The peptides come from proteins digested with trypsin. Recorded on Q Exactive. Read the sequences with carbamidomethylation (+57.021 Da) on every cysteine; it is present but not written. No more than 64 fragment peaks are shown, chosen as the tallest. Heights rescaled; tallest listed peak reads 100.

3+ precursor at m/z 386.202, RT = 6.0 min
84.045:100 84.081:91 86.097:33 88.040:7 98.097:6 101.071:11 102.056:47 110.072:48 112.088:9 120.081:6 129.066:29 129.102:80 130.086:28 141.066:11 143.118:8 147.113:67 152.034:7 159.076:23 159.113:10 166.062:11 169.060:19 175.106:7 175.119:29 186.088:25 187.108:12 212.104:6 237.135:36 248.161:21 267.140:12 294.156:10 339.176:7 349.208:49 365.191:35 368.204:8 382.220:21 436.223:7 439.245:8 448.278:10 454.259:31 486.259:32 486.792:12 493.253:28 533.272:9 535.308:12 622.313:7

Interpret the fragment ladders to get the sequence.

Neutral mass 1155.584 Da (precursor m/z 386.202, 3+).

Take water plus a proton (19.018) as the start and read the y series from the C-terminus:
y1 147.113: +128.095 = K
y2 248.161: +101.048 = T
y3 349.208: +101.047 = T
y4 448.278: +99.070 = V
y5 535.308: +87.030 = S
From the last y ion to the intact peptide (MH+): 621.28 = a gap, left open

b ladder, starting at 1.007 for a proton, read from the N-terminus:
b2 237.135: +236.128 = a gap that could be H + V
b3 294.156: +57.021 = G
b4 365.191: +71.035 = A
b5 493.253: +128.062 = Q

Joining the ladders at b 493.253 and y 535.308: 129.04 = E

Result: [236.128 Da]GAQESVTTK, incomplete where a mass is shown.

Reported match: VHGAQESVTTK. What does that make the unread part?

236.128 Da is VH, whose residues add up to 236.127.
The whole peptide comes to 1155.588 Da, against 1155.584 measured.

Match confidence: almost certain
Identified fragments:
84.045	immonium E-H2O
84.081	immonium K-NH3
129.102	y1-H2O
147.113	y1
349.208	y3
110.072	immonium H
102.056	immonium E
237.135	b2
365.191	b4
130.086	y1-NH3
493.253	b5
248.161	y2
535.308	y5
101.071	immonium Q
294.156	b3
448.278	y4
175.106	y3++